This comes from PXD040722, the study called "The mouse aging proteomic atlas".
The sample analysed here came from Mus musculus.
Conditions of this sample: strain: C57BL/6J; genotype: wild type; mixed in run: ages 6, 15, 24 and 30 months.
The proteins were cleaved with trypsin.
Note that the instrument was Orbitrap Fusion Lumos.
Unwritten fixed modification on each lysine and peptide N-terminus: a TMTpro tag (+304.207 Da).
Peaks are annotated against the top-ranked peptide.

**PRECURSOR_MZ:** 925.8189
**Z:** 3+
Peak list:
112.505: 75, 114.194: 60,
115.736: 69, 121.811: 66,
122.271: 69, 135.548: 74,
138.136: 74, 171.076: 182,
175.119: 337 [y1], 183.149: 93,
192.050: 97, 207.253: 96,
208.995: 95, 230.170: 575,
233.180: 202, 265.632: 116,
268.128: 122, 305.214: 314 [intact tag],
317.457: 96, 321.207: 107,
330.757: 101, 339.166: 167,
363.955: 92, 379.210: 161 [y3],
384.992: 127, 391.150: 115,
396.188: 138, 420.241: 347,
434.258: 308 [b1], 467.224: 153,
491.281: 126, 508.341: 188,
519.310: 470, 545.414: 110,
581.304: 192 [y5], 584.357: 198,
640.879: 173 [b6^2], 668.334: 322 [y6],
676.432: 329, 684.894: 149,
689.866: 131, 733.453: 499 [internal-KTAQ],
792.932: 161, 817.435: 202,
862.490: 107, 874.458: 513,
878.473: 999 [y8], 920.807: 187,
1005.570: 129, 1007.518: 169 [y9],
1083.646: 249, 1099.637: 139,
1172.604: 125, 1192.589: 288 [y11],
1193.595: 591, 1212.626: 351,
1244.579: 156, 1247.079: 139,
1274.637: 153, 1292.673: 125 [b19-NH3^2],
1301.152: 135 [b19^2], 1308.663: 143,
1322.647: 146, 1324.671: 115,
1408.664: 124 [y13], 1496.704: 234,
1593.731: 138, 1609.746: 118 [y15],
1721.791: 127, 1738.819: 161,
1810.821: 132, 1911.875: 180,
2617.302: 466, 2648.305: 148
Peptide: EKTAQNSSEGQEPISTTGFR
Conf.: very strong
Mods: only the fixed ones
Elemental formula: C105[13C]14H193N29[15N]4O42
Theoretical neutral mass: 2774.4332 Da
Matched intensity: 29%
From protein: T-cell activation inhibitor, mitochondrial (TCAIM, Q66JZ4)
Protein's organism: Mus musculus
Observed mass: 2774.435 Da
Order not shown by the fragments: K2-Q5, S8-E9, G10-Q11, P13-I14, G18-F19